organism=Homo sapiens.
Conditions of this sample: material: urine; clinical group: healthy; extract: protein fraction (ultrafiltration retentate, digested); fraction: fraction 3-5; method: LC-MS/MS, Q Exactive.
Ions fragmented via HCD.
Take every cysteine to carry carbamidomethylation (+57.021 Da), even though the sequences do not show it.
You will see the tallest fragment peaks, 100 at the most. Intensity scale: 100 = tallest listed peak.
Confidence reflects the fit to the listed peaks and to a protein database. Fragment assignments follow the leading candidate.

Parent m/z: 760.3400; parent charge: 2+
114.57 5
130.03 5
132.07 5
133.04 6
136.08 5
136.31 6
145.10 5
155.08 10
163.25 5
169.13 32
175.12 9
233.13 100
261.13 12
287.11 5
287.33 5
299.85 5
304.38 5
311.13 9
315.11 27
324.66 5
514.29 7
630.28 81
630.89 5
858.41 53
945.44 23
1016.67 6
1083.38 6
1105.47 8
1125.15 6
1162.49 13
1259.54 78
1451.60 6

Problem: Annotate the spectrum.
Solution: 175.12 (y_1), 514.29 (y_4), 858.41 (y_7), 945.44 (y_8), 1105.47 (y_9), 1162.49 (y_10), 1259.54 (y_11), 630.28 (y_11++), 261.13 (b_2), 233.13 (a_2), 155.08 (int(PG)), 315.11 (int(PGC)), 133.04 (immonium C(cam))

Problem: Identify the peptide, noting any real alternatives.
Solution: M[Oxidation]LPGCSPSCPLER, 99%

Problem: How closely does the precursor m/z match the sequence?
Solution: Calculated m/z: 760.3387; error: +1.7 ppm.

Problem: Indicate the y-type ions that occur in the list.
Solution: y1, y4, y7, y8, y9, y10 and y11.

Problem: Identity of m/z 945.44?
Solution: It is y_8 at m/z 945.44: the last 8 residues (SPSCPLER), charge 1+.

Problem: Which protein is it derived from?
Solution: Prostatic acid phosphatase (ACP3, P15309), residues 343 to 355.